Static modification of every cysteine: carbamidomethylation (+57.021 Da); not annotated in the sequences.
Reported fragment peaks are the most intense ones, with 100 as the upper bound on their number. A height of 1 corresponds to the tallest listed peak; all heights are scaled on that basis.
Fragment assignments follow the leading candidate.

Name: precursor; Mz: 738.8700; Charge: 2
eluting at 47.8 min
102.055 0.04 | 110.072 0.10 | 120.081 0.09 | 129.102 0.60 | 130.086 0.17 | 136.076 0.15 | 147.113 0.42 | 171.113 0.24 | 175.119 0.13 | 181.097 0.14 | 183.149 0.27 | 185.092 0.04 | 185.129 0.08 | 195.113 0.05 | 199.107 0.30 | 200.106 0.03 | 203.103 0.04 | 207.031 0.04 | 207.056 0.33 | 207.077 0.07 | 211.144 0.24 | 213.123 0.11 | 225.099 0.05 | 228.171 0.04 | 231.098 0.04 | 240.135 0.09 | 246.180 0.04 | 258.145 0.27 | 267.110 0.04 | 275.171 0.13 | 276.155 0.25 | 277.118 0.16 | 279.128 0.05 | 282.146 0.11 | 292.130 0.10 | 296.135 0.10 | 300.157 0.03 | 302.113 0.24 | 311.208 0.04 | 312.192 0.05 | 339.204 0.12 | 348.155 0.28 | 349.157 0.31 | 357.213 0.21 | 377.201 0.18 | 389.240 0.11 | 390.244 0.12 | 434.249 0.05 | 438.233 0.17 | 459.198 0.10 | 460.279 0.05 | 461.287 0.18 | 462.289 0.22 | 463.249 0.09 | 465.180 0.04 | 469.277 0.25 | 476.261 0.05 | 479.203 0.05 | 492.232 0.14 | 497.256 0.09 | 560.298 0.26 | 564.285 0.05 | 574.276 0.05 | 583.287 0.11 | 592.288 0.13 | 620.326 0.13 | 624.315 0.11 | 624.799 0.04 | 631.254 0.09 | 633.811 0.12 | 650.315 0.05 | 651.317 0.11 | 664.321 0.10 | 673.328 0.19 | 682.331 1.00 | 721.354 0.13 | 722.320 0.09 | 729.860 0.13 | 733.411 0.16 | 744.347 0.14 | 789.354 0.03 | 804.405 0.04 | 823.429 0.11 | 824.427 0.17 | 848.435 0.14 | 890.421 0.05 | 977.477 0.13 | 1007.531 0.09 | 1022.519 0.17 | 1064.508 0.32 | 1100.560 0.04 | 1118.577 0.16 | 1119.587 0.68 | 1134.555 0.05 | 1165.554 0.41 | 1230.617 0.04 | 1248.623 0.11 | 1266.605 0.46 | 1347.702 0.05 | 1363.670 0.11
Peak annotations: 102.055 imm E; 129.102 y1-H2O; 130.086 y1-NH3; 147.113 y1; 183.149 a2; 211.144 b2; 258.145 y2-H2O; 276.155 y2; 282.146 int PTT-H2O; 300.157 int PTT; 312.192 b3; 357.213 int DIK; 377.201 y3; 492.232 y4; 574.276 y10-H2O++; 583.287 y10++; 592.288 b11-H2O++; 620.326 y5; 624.799 y11-H2O++; 631.254 int PTTSED; 633.811 y11++; 673.328 y12-H2O++; 682.331 y12++; 729.860 precursor-H2O++; 733.411 y6; 744.347 b7; 848.435 y7; 977.477 y8; 1064.508 y9; 1100.560 b10; 1165.554 y10; 1266.605 y11; 1363.670 y12
Peptide: IPTTSEDIKDTEK
How sure: 99%
Monoisotopic mass: 1475.7355 Da
Explained intensity: 46%
Protein: Mucin-16 (MUC16, Q8WXI7)
Residues: 6573-6585
Species: Homo sapiens
Precursor neutral mass: 1475.725 Da
Stretches of unproven order: none

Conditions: The sample derives from Homo sapiens. Sample conditions: strain: OVISE; material: cultured cells; genotype: ARID1A mutant with tet-inducible wild-type ARID1A; treatment: doxycycline (ARID1A induction); dose: 1 µg/ml; time: 96 h; medium: RPMI 1640 with 10% fetal calf serum. The digestion used trypsin. Fragmentation method: HCD.